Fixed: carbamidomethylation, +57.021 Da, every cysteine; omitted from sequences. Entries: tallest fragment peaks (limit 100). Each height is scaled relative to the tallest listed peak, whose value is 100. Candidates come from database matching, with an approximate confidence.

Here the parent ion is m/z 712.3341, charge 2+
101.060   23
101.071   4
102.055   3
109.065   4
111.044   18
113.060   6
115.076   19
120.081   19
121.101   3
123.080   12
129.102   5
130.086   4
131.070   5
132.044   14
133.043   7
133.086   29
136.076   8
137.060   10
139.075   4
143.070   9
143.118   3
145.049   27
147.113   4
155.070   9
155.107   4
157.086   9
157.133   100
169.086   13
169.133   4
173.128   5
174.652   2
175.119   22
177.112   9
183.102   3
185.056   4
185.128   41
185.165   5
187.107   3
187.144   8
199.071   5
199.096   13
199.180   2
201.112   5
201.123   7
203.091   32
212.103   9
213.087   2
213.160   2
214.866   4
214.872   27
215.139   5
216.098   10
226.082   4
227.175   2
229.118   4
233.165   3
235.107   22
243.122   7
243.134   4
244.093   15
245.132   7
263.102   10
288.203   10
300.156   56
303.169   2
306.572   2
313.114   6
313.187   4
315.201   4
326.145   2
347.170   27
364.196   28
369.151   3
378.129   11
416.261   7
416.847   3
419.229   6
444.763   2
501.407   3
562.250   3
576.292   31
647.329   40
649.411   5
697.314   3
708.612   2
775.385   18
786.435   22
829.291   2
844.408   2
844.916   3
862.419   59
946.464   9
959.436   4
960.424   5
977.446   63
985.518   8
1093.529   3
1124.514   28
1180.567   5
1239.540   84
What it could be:
* AIDFDSQACQLR, 99%
Modifications: only the fixed ones; Theoretical neutral mass: 1422.6562 Da; Mass error: -1.8 ppm; Share of listed intensity explained: 53%; Cleavages seen: 10 of 11; Termini: one end was not made by the enzyme; Order not shown by the fragments: A1-I2
Peak identities:
m/z 101.071: immonium Q
m/z 120.081: immonium F
m/z 133.043: immonium C(cam)
m/z 157.133: a2
m/z 175.119: y1
m/z 185.128: b2
m/z 201.123: int. ID-CO
m/z 216.098: int. SQ
m/z 229.118: int. ID
m/z 235.107: int. DF-CO
m/z 263.102: int. DF
m/z 288.203: y2
m/z 300.156: b3
m/z 378.129: int. DFD
m/z 416.261: y3
m/z 562.250: b5
m/z 576.292: y4
m/z 647.329: y5
m/z 775.385: y6
m/z 844.408: y7-H2O
m/z 862.419: y7
m/z 959.436: y8-H2O
m/z 960.424: y8-NH3
m/z 977.446: y8
m/z 1124.514: y9
m/z 1239.540: y10

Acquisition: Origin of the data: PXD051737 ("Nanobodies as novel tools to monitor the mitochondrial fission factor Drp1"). The biological source of the sample is Homo sapiens. Experimental condition: strain: U2OS; material: cell lysate pull-down (bound fraction); extract: nanotrap immunoprecipitation. Protease used: trypsin. Instrument for these spectra: Q Exactive HF. Fragment m/z values are singly charged equivalents where a charge could be assigned, and as recorded otherwise.